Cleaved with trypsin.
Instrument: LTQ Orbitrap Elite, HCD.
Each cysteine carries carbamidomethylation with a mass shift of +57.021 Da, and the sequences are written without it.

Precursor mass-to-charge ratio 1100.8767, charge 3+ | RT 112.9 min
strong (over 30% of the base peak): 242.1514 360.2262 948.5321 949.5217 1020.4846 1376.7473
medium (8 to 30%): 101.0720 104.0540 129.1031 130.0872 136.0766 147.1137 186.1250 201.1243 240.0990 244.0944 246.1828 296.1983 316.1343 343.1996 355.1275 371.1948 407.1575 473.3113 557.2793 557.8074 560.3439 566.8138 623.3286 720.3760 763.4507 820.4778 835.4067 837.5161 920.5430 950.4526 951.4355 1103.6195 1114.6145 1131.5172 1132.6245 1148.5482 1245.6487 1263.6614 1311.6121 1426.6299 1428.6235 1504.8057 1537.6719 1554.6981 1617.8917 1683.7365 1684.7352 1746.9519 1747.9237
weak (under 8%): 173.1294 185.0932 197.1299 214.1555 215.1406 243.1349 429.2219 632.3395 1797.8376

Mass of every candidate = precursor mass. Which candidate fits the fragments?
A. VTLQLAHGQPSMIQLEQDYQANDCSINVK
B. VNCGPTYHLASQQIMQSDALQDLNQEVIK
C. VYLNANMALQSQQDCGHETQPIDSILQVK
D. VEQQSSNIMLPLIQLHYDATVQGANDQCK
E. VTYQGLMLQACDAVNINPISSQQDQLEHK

VTLQLAHGQPSMIQLEQDYQANDCSINVK, listed as A. Compare the matched b and y ions: 25 for A, 1 for B, 2 for C, 1 for D and 2 for E.

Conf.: high
Peak annotations:
- 147.1137: y(1) +K
- 246.1828: y(2) +V
- 360.2262: y(3) +N
- 473.3113: y(4) +I
- 560.3439: y(5) +S
- 720.3760: y(6) +C
- 835.4067: y(7) +D
- 1020.4846: y(9) +AN
- 1148.5482: y(10) +Q
- 1311.6121: y(11) +Y
- 1426.6299: y(12) +D
- 1554.6981: y(13) +Q
- 1683.7365: y(14) +E
- 201.1243: b(2) +VT
- 763.4507: b(7)
- 820.4778: b(8) +G
- 948.5321: b(9) +Q
- 1132.6245: b(11) +PS
- 566.8138: b(11)²⁺
- 1263.6614: b(12) +M
- 632.3395: b(12)²⁺
- 1376.7473: b(13) +I
- 1504.8057: b(14) +Q
- 1617.8917: b(15) +L
- 1746.9519: b(16) +E
- 129.1031: y(1)-H2O
- 130.0872: y(1)-NH3
- 343.1996: y(3)-NH3
- 1131.5172: y(10)-NH3
- 1537.6719: y(13)-NH3
- 296.1983: b(3)-H2O
- 1114.6145: b(11)-H2O
- 557.8074: b(11)-H2O²⁺
- 1245.6487: b(12)-H2O
- 623.3286: b(12)-H2O²⁺
- 173.1294: a(2)
- 920.5430: a(9)
- 185.0932: int PS
- 197.1299: int TL-H2O
- 214.1555: int LQ-CO
- 215.1406: int TL
- 242.1514: int LQ
- 243.1349: int LE
- 244.0944: int QD
- 316.1343: int PSM
- 371.1948: int QLE
- 407.1575: int QDY
- 429.2219: int PSMI
- 557.2793: int PSMIQ
- 101.0720: Imm-Q
- 104.0540: Imm-M
- 136.0766: Imm-Y
- 1684.7352: y(14) isotope